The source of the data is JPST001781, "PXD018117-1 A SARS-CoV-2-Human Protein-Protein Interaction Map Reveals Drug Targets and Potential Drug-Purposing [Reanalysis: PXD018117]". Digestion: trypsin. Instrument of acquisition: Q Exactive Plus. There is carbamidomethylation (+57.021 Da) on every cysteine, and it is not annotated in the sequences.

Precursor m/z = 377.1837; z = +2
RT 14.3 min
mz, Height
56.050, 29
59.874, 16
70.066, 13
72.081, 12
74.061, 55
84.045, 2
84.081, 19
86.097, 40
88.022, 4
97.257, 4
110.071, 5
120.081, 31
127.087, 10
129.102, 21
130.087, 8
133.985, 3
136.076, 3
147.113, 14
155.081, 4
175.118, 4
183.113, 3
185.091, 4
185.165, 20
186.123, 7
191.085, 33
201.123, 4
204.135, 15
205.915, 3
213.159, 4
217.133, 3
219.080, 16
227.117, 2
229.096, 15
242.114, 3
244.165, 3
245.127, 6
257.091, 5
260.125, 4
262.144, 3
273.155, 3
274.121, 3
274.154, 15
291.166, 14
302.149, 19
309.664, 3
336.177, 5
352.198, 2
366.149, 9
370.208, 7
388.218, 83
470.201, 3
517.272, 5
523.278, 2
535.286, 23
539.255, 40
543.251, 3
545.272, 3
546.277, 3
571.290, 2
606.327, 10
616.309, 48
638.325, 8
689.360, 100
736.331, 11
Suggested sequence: M(+15.99)AFPSGK - very high
Modified residues: oxidation on M1 | Formula: C33H52N8O10S | Calculated mass: 752.3527 Da | Precursor mass error: +0.2 ppm | Explained intensity: 41% | Bond coverage: 6 of 6 | Measured neutral mass: 752.353 Da
Annotated peaks: 147.113 y1; 204.135 y2; 291.166 y3; 388.218 y4; 535.286 y5; 606.327 y6; 219.080 b2; 366.149 b3; 129.102 y1-H2O; 130.087 y1-NH3; 186.123 y2-H2O; 273.155 y3-H2O; 370.208 y4-H2O; 517.272 y5-H2O; 155.081 b2-CH4SO; 302.149 b3-CH4SO; 191.085 a2; 242.114 int(PSG); 70.066 P immonium; 84.081 K-NH3 immonium; 120.081 F immonium